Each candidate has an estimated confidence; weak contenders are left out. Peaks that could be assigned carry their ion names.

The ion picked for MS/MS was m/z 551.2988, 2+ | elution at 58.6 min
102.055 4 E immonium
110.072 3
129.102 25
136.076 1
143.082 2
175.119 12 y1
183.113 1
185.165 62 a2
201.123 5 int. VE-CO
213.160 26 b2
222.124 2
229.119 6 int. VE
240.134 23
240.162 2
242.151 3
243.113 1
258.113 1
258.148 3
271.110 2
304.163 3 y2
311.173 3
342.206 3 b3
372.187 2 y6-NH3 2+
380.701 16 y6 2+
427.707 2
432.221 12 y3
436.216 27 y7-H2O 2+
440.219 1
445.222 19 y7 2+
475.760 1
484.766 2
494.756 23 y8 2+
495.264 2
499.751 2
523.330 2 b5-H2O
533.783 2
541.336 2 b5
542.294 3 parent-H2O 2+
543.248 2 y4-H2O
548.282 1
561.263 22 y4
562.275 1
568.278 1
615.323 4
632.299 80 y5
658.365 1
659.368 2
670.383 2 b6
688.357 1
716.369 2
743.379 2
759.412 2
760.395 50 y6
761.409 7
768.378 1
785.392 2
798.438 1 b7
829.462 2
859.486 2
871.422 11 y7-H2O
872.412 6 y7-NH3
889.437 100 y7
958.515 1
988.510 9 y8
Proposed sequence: LVEKAEQER 0.99
Molecular formula: C46H80N14O17
Calculated monoisotopic mass: 1100.5826 Da
Cleavages seen: 8 of 8
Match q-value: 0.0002
Protein: Prohibitin-1 (PHB1, P40961)
Location: 201-209
Taxon: Saccharomyces cerevisiae
Measured neutral mass: 1100.583 Da
Order not shown by the fragments: none

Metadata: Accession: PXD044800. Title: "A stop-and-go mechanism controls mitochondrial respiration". Derived from Saccharomyces cerevisiae. Enzyme: trypsin. Spectrometer: Orbitrap Exploris 480.